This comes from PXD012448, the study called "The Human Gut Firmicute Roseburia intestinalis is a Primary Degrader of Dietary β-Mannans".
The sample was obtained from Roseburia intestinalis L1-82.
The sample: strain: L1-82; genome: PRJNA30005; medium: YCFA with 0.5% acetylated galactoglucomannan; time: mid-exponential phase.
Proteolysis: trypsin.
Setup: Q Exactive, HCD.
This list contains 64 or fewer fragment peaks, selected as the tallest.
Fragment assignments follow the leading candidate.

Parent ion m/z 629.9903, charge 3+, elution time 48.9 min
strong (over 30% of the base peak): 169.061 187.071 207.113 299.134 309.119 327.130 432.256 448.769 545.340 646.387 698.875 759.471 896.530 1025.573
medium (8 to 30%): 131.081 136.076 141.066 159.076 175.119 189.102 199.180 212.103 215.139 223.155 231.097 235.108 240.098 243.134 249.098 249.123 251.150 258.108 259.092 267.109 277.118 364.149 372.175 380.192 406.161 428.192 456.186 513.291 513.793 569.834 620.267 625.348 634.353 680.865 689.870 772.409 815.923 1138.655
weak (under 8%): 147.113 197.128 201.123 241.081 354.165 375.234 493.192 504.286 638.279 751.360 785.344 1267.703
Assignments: y6+ 646.387; y7+ 759.471; y8+ 896.530; int. SF-CO 207.113; y4+ 432.256; y12++ 698.875; y8++ 448.769; b4-H2O+ 327.130; y5+ 545.340; b2+ 187.071; y9+ 1025.573; b2-H2O+ 169.061; y13++ 772.409; y11++ 634.353; y1+ 175.119; int. EE 259.092; b3-H2O+ 240.098; int. FE 277.118; int. SF 235.108; y11-H2O++ 625.348; y12-H2O++ 689.870; a2+ 159.076; y14++ 815.923; int. FEE 406.161; y10++ 569.834; int. LEH 380.192; int. FE-CO 249.123; int. EL 243.134; y10+ 1138.655; int. EH 267.109; int. EH-H2O 249.098; int. LT 215.139; y9++ isotope 513.793; int. HL 251.150; int. HL-CO 223.155; int. EEL 372.175; int. EE-CO 231.097; int. SFE 364.149; y9++ 513.291; b3+ 258.108; int. EE-H2O 241.081; int. EEL-H2O 354.165; int. LT-H2O 197.128; int. SL 201.123; y9-H2O++ 504.286; y3+ 375.234; y11+ 1267.703; int. SFEE 493.192
Candidate: EGASFEELEHLTLGSLR, 99%
Modifications: none
Elemental formula: C82H130N22O29
Calculated monoisotopic mass: 1886.9374 Da
Bond coverage: 14 of 16
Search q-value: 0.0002
Order taken from the database: E1-G2, S15-L16